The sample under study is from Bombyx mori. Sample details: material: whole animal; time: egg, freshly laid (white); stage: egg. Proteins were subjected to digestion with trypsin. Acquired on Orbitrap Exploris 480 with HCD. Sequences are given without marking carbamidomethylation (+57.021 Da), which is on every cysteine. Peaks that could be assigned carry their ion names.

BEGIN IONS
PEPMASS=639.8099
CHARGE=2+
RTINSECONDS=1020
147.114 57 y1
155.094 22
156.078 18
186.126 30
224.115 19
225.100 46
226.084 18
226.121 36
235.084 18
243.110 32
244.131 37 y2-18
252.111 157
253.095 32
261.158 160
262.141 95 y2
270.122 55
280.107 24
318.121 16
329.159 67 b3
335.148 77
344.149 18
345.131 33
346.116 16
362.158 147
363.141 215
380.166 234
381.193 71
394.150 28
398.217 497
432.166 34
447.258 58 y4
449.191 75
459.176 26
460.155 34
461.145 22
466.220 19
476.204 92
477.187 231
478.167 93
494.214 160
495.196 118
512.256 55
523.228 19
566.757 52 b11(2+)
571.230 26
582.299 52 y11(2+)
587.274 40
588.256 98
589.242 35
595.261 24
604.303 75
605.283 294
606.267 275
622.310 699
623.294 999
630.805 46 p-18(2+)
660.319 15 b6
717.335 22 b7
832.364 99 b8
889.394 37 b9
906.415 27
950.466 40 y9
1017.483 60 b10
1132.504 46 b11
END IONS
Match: DGRPAYGDGKDK
Confidence in the match: probable, 90%
Other contenders: nothing close
Modified residues: none | Molecular formula: C53H83N17O20 | Explained intensity: 12% | Bond coverage: 8 of 11